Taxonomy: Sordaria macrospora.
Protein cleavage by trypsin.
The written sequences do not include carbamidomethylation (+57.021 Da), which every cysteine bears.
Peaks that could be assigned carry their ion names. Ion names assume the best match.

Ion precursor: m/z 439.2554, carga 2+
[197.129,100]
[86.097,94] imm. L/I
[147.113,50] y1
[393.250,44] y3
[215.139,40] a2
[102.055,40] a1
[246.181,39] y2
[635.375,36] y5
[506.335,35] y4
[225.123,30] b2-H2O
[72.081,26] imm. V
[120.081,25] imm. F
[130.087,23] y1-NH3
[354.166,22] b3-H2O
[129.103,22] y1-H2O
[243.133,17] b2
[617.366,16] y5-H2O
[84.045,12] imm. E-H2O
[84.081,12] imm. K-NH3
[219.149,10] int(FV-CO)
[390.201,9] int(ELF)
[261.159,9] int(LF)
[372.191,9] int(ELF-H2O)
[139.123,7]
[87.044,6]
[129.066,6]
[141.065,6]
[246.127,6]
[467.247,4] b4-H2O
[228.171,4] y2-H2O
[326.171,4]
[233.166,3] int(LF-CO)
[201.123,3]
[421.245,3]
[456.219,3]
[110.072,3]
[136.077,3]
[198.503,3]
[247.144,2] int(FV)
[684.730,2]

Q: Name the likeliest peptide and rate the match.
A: ELELFVK, almost certain, 99%

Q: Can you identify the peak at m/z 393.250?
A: Identity of m/z 393.250: y3 - the last 3 residues (FVK), charge 1+.

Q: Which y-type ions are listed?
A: y1, y2, y3, y4 and y5.